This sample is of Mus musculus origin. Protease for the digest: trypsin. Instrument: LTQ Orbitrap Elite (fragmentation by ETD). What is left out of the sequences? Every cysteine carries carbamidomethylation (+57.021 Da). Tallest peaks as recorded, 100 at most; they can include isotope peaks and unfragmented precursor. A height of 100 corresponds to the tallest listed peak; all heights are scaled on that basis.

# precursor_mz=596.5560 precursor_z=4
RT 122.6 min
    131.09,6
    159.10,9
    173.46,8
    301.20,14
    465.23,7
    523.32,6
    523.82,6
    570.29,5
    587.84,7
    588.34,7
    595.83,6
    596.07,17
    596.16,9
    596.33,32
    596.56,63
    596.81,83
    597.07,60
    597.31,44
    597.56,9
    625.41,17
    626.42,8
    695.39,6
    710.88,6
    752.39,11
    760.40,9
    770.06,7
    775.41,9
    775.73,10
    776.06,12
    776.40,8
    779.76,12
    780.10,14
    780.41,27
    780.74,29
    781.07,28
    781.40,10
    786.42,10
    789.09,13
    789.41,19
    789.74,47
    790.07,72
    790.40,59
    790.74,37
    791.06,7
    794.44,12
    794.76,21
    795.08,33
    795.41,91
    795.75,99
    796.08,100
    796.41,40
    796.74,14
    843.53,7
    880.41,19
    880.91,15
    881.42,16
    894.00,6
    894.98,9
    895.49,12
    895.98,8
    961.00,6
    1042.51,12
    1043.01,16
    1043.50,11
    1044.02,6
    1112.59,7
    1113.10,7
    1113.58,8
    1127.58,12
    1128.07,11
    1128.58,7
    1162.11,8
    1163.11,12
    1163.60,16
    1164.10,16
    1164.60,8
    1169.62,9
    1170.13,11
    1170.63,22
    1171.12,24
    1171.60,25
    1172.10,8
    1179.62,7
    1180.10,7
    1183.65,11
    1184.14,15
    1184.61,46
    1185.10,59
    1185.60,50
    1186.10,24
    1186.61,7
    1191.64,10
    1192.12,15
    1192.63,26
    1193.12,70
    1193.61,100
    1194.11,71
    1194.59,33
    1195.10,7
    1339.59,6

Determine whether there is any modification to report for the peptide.
No.

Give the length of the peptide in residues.
Number of residues: 20.

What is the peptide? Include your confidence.
FWNMALTDVDETYRKPVLGK [high, 99%]

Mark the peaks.
596.81 → prec 4+ isotope
596.56 → prec 4+
597.07 → prec 4+ 2nd isotope
880.41 → c14 2+
625.41 → z6
1043.01 → c17 2+ isotope
880.91 → c14 2+ isotope
301.20 → z3
1127.58 → c19 2+
1042.51 → c17 2+
752.39 → z13 2+
1128.07 → c19 2+ isotope
1043.50 → c17 2+ 2nd isotope
894.98 → z16 2+
626.42 → z6+H
1128.58 → c19 2+ 2nd isotope
588.34 → z10 2+ isotope
587.84 → z10 2+
465.23 → c3
131.09 → z1
1339.59 → c11
523.82 → z9 2+ isotope
523.32 → z9 2+

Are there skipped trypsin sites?
1, C-terminal to R14.

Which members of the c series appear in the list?
c3, c11, c14, c17 and c19.

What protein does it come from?
U7 snRNA-associated Sm-like protein LSm11 (Lsm11, Q8BUV6), residues 194 to 213.